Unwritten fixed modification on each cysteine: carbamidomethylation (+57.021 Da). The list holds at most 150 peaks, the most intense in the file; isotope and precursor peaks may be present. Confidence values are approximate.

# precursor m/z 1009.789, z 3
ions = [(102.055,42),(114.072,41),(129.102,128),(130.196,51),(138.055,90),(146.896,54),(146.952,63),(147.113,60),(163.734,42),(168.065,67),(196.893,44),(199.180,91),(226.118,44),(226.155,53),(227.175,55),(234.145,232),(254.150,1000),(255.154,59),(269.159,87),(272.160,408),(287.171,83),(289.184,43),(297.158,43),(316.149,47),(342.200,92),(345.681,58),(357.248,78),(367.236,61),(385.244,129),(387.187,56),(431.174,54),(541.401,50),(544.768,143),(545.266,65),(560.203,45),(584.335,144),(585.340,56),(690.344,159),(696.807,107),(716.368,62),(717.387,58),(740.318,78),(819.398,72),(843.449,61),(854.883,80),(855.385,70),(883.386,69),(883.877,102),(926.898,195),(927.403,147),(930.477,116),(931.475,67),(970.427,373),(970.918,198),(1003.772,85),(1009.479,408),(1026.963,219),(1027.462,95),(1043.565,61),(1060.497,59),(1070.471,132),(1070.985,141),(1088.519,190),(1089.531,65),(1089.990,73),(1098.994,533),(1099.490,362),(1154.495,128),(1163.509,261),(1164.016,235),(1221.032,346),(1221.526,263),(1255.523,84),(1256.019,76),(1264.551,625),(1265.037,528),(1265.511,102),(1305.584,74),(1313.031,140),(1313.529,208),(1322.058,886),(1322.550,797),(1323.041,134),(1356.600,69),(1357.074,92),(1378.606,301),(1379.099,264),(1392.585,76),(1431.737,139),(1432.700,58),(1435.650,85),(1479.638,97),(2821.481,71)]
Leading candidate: GTLLDSDEGSLSSGTQSSGCPTAEGRQDSK (very strong)
Modified residues: only the fixed ones; Bonds covered: 20 of 29; From protein: Rho guanine nucleotide exchange factor TIAM2 (TIAM2, Q8IVF5); Protein positions: 1513-1542; Taxon: Homo sapiens; Order not fixed by the main ion series: G1-L3, T15-Q16, G19-C20, P21-A23, G25-D28
Fragment assignments: b3-H2O = 254.15 | y26^2 = 1322.06 | y26^2 iso1 = 1322.55 | y25^2 = 1264.55 | y22^2 = 1098.99 | b3 = 272.16 | y19^2 = 970.43 | y22^2 iso1 = 1099.49 | y24^2 = 1221.03 | y27^2 = 1378.61 | y27^2 iso1 = 1379.10 | y24^2 iso1 = 1221.53 | y23^2 = 1163.51 | y23^2 iso1 = 1164.02 | y2 = 234.15 | y20^2 = 1026.96 | y26-H2O^2 iso1 = 1313.53 | y18^2 = 926.90 | b11 = 1088.52 | y6 = 690.34 | y18^2 iso1 = 927.40 | y10^2 = 544.77 | y26-H2O^2 = 1313.03 | y26^2 iso2 = 1323.04 | y21^2 = 1070.47 | b4 = 385.24 | y23-H2O^2 = 1154.50 | y1-H2O = 129.10 | y13^2 = 696.81 | y14 = 1479.64 | y20^2 iso1 = 1027.46 | internal-LLD = 342.20 | internal-LL-CO = 199.18 | precursor-H2O^3 = 1003.77 | y25-H2O^2 = 1255.52 | y16^2 = 854.88 | a4 = 357.25 | y14^2 = 740.32 | y25-H2O^2 iso1 = 1256.02 | y12 = 1305.58 | y22-H2O^2 = 1089.99 | y7 = 819.40 | y16^2 iso1 = 855.39 | y17^2 = 883.39 | y10^2 iso1 = 545.27 | b11 iso1 = 1089.53 | b4-H2O = 367.24 | y1 = 147.11 | b3-H2O iso1 = 255.15 | y6^2 = 345.68 | internal-EGSL = 387.19 | internal-LL = 227.18 | internal-LDSD = 431.17 | internal-LDS = 316.15 | immonium E = 102.06

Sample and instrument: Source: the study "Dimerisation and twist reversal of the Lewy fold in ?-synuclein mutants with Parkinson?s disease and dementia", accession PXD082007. Sample organism: Homo sapiens. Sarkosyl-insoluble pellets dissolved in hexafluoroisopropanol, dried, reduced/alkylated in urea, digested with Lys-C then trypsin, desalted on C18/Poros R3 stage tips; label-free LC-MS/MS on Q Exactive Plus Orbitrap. Experimental condition: material: brain; extract: sarkosyl-insoluble fraction; clinical group: Parkinson's disease; method: label-free LC-MS/MS, Q Exactive Plus. The protease here was trypsin. Fragmentation = HCD.